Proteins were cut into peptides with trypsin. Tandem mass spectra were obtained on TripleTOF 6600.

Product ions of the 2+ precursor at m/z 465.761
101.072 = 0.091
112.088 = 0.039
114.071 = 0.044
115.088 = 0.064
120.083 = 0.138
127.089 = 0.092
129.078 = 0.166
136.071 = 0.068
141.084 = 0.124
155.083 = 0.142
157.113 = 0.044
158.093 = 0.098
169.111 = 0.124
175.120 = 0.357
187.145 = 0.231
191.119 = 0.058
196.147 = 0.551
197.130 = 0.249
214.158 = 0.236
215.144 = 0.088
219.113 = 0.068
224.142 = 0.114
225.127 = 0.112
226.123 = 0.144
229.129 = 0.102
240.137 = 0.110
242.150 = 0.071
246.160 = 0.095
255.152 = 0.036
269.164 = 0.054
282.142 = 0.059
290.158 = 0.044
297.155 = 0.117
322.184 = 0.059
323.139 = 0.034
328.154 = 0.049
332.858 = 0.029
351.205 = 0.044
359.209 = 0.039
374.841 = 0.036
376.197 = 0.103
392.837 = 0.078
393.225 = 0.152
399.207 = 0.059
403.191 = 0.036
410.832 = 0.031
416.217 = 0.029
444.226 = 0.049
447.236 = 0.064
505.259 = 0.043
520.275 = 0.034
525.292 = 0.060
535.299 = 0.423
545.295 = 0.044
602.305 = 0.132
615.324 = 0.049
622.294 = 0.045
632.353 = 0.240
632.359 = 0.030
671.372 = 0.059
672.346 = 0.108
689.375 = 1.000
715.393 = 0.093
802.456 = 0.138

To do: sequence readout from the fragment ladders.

Precursor: m/z 465.761; charge: 2+; neutral mass: 929.507 Da.

y-ion ladder, read starting at the C-terminus, from H2O plus a proton (19.018):
y1 175.120: +156.102 = R
y2 246.160: +71.040 = A
y3 393.225: +147.065 = F
y5 535.299: +142.074 = perhaps A + A
y6 632.353: +97.054 = P
y7 689.375: +57.022 = G
y8 802.456: +113.081 = L/I
Beyond the last y ion, up to the whole peptide (MH+): 128.06 = Q

Result: QLGP<142.074>FAR, incomplete where a mass is shown. Each L may be isoleucine.

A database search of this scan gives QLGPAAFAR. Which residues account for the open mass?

142.074 = AA (calculated 142.074)
Total: 929.508 Da calculated, 929.507 Da from the precursor.

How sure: high
Assigned peaks:
- a1, 101.07
- imm R-NH3, 112.09
- imm F, 120.08
- internal GP, 155.08
- y1-NH3, 158.09
- y1, 175.12
- internal AF-CO, 191.12
- a2, 214.16
- internal AF, 219.11
- b2-H2O, 224.14
- b2-NH3, 225.13
- y2-NH3, 229.13
- internal PAA, 240.14
- b2, 242.15
- y2, 246.16
- b3-NH3, 282.14
- internal GPAA, 297.16
- y3-NH3, 376.20
- y3, 393.23
- y4-NH3, 447.24
- y5, 535.30
- y6-NH3, 615.32
- y6, 632.35
- y7-NH3, 672.35
- y7, 689.38
- y8, 802.46